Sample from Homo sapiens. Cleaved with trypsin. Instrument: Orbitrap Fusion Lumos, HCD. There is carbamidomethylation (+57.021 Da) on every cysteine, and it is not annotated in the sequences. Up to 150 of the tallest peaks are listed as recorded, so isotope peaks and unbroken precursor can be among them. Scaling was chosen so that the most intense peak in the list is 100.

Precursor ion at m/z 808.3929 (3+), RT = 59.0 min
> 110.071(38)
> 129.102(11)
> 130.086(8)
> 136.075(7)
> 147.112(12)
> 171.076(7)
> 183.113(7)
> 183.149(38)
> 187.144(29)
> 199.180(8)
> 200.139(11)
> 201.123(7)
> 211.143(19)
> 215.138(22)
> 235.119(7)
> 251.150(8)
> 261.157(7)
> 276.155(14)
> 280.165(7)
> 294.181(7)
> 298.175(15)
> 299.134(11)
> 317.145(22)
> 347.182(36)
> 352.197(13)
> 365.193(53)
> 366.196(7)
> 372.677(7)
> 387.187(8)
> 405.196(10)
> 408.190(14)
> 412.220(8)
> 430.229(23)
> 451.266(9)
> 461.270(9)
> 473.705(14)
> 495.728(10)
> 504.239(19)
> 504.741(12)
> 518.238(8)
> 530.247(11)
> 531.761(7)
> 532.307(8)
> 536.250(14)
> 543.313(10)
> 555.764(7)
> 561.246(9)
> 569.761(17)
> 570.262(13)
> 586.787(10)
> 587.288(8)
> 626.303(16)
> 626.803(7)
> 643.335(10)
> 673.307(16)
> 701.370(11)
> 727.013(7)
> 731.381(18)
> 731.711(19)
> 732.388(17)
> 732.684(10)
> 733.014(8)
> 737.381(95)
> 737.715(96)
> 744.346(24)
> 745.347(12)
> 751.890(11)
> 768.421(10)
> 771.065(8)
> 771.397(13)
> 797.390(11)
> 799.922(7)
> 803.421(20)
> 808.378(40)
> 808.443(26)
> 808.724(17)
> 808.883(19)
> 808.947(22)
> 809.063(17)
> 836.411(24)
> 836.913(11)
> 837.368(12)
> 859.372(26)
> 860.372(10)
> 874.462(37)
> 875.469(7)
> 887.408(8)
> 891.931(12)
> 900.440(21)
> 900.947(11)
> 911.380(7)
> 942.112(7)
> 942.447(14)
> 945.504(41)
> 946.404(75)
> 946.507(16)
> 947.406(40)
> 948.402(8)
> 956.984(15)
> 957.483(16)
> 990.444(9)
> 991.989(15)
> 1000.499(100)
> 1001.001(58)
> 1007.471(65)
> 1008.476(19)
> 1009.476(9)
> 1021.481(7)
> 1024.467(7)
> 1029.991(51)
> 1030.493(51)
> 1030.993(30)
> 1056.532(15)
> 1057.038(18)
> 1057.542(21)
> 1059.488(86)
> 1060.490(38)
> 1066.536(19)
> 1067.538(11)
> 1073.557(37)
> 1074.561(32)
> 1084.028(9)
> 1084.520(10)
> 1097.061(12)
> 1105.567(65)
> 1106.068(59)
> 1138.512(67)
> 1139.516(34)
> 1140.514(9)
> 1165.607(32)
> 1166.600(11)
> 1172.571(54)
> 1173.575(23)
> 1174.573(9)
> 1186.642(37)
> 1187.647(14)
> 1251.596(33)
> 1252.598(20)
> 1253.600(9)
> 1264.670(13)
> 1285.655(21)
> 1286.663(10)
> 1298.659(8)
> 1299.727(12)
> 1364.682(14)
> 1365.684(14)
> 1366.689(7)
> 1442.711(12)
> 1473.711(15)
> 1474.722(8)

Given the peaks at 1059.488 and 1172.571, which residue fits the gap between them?
It works out to 113.083, which fits leucine or isoleucine (L/I) (residue mass 113.084).

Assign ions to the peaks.
147.112 y1 +K; 408.190 y3 +CT; 536.250 y4 +Q; 673.307 y5 +H; 744.346 y6 +A; 372.677 y6^2+; 859.372 y7 +D; 946.404 y8 +S; 473.705 y8^2+; 1059.488 y9 +L; 530.247 y9^2+; 1172.571 y10 +L; 586.787 y10^2+; 1285.655 y11 +L; 643.335 y11^2+; 1473.711 y13 +GM; 1029.991 y18^2+; 732.684 y19^3+ +H; 365.193 b3 +NLH; 837.368 b7; 1007.471 b9 +LG; 504.239 b9^2+; 1138.512 b10 +M; 569.761 b10^2+; 1251.596 b11 +L; 626.303 b11^2+; 1364.682 b12 +L; 129.102 y1-H2O; 130.086 y1-NH3; 518.238 y4-H2O; 1021.481 y18-NH3^2+; 347.182 b3-H2O; 990.444 b9-NH3; 495.728 b9-NH3^2+; 561.246 b10-NH3^2+; 200.139 a2; 183.113 LS-H2O internal; 201.123 LS internal; 235.119 HP internal; 251.150 LH internal; 387.187 LSDA internal; 110.071 imm(H); 366.196 b3 isotope; 504.741 b9^2+ isotope; 570.262 b10^2+ isotope; 587.288 y10^2+ isotope; 626.803 b11^2+ isotope; 733.014 y19^3+ isotope; 745.347 y6 isotope; 860.372 y7 isotope; 947.406 y8 isotope; 948.402 y8 2nd isotope; 1008.476 b9 isotope; 1009.476 b9 2nd isotope; 1030.493 y18^2+ isotope; 1030.993 y18^2+ 2nd isotope; 1060.490 y9 isotope; 1139.516 b10 isotope; 1140.514 b10 2nd isotope; 1173.575 y10 isotope; 1174.573 y10 2nd isotope; 1252.598 b11 isotope; 1253.600 b11 2nd isotope; 1286.663 y11 isotope; 1365.684 b12 isotope; 1366.689 b12 2nd isotope; 1474.722 y13 isotope

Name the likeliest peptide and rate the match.
1. NLHPTNCLGMLLLSDAHQCTK, 0.99